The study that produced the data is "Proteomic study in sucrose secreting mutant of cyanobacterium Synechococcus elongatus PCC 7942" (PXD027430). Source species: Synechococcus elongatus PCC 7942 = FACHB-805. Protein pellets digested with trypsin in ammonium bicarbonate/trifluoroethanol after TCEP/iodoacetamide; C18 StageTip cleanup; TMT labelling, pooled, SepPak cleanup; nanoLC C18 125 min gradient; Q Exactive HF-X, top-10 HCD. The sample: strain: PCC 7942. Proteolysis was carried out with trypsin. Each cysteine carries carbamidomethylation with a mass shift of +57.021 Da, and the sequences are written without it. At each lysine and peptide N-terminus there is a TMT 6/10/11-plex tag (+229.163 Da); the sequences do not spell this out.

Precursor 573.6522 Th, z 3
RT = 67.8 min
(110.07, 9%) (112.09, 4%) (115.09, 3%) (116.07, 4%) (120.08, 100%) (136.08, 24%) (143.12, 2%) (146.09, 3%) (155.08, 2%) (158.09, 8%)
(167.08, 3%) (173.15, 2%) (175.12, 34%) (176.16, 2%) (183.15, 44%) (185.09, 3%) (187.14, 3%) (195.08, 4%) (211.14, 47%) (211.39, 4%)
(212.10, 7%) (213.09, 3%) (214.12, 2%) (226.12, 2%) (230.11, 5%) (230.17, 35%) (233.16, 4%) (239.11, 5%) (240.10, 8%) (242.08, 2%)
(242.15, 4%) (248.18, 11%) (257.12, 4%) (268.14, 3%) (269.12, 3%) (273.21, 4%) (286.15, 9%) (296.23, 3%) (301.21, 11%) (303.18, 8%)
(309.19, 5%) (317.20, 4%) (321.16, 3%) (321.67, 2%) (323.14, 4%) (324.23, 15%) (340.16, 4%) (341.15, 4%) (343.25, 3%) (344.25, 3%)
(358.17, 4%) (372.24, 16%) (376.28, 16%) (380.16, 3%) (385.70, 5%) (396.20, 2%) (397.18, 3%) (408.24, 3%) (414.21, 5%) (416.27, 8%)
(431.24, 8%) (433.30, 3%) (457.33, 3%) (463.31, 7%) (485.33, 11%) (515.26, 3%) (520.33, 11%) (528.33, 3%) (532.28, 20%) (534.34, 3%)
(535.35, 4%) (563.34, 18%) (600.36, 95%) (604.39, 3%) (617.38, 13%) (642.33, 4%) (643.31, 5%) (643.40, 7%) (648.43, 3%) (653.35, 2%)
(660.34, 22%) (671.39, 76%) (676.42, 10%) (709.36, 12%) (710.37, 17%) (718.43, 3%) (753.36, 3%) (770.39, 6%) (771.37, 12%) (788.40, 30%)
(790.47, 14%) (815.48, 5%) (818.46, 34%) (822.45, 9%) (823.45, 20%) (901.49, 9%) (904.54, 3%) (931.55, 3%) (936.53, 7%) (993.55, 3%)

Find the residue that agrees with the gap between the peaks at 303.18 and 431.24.
Between the peaks lies a gap of 128.06, matching glutamine (Q), for which the residue mass is 128.06.

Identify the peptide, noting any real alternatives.
AALDAFIQQTQQR
Conf.: 99%
Next best: none

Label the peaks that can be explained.
- 175.12: y1
- 303.18: y2
- 431.24: y3
- 532.28: y4
- 660.34: y5
- 788.40: y6
- 901.49: y7
- 301.21: b1
- 372.24: b2
- 485.33: b3
- 600.36: b4
- 671.39: b5
- 818.46: b6
- 931.55: b7
- 158.09: y1-17
- 286.15: y2-17
- 414.21: y3-17
- 515.26: y4-17
- 642.33: y5-18
- 643.31: y5-17
- 321.67: y5-18^2
- 770.39: y6-18
- 771.37: y6-17
- 385.70: y6-18^2
- 273.21: a1
- 344.25: a2
- 457.33: a3
- 643.40: a5
- 790.47: a6
- 212.10: int(QT-18)
- 230.11: int(QT)
- 242.15: int(IQ)
- 257.12: int(QQ)
- 340.16: int(QQT-18)
- 358.17: int(QQT)
- 112.09: imm(R-17)
- 120.08: imm(F)
- 230.17: whole tag

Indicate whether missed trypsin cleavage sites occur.
Missed sites: 0.

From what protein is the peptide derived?
Argininosuccinate synthase (argG, Q31SC8), residues 324 to 336.

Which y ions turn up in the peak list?
y1, y2, y3, y4, y5, y6 and y7.

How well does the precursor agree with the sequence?
We calculate m/z 573.6511, so the error is +1.9 ppm.